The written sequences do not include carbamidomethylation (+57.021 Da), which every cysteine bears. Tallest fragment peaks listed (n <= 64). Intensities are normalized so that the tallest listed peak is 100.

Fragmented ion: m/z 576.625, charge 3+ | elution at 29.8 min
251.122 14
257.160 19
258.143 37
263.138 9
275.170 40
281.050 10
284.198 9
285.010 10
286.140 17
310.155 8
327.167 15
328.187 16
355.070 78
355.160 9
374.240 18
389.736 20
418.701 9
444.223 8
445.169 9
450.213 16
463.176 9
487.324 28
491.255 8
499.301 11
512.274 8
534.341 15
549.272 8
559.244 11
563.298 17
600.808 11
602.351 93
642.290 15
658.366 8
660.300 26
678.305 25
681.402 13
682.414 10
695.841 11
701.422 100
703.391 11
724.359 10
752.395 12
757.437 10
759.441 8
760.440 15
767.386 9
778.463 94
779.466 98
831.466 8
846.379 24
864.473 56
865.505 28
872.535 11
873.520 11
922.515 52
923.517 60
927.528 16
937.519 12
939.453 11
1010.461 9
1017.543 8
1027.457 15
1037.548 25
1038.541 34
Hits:
1. EKGFSEWYVDLVQK | secure, 99%
Elemental formula: C81H118N18O24
Calculated mass: 1726.8566 Da
Matched intensity: 35%
Protein match: Proline--tRNA ligase (proS, Q1CXV1)
Residues: 15-28
Neutral mass: 1726.853 Da
Order not shown by the fragments: E1-K2, G3-S5, Q13-K14
Marked peaks: {"257.160": "y2-H2O", "258.143": "b2", "275.170": "y2", "328.187": "VDL internal", "374.240": "y3", "444.223": "b4-H2O", "487.324": "y4", "549.272": "b5", "602.351": "y5", "660.300": "b6-H2O", "678.305": "b6", "701.422": "y6", "846.379": "b7-H2O", "864.473": "y7", "1027.457": "b8"}
Probably mixed in: LDGSPFFIVR [z=2] - b3 286.140, y4 534.341, y6 778.463, y8 922.515, y9 1037.548

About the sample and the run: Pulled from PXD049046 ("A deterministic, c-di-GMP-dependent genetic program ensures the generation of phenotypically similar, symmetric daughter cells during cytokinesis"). The biological material was derived from Myxococcus xanthus. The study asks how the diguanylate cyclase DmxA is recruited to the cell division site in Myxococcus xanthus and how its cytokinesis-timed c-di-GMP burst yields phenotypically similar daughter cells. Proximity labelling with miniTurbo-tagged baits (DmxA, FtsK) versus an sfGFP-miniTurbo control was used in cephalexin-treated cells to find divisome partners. Conditions of this sample: material: cells; treatment: biotin 100 µM and cephalexin 35 µg/ml; time: 4 h; medium: 1% CTT liquid medium; extract: streptavidin enrichment of biotinylated proteins, on-bead tryptic digest. Proteins were proteolysed with trypsin. Fragmentation was carried out by HCD, with Orbitrap Exploris 480 as the instrument.